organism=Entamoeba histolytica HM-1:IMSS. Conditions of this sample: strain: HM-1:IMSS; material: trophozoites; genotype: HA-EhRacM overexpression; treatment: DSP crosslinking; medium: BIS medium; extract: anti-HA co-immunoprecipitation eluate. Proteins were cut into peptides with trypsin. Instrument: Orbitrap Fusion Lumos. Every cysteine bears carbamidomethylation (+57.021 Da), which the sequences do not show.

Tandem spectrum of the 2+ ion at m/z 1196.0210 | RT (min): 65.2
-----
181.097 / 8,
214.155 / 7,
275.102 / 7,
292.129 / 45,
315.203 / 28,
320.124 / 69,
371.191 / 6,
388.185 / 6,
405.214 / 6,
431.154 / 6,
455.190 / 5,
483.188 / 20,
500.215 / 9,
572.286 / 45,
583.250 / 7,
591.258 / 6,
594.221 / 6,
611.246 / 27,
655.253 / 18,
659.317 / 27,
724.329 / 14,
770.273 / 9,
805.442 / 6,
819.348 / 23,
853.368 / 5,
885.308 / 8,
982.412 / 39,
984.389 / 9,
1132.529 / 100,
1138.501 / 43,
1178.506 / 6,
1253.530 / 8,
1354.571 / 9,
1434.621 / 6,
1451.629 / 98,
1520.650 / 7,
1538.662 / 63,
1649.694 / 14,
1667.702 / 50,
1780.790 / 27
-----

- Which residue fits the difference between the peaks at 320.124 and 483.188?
  A gap of 163.064 fits tyrosine (Y), residue mass 163.063.

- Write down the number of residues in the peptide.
  It contains 21 residues.

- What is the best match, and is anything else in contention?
  1. DGFYQIESPTDGVYCSPCPAK [almost certain]

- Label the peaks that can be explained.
  y3 (315.20) | y5 (572.29) | y6 (659.32) | y7 (819.35) | y8 (982.41) | y12 (1354.57) | y13 (1451.63) | y14 (1538.66) | y15 (1667.70) | y16 (1780.79) | b3 (320.12) | b4 (483.19) | b5 (611.25) | b6 (724.33) | b7 (853.37) | b10 (1138.50) | b11 (1253.53) | y14-H2O (1520.65) | y15-H2O (1649.69) | b5-NH3 (594.22) | a3 (292.13) | a4 (455.19) | a5 (583.25) | internal QIE (371.19) | internal YQI (405.21)

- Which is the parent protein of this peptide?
  Gal/GalNAc lectin subunit Igl2 (EHI_065330, C4M6L0), residues 714 to 734.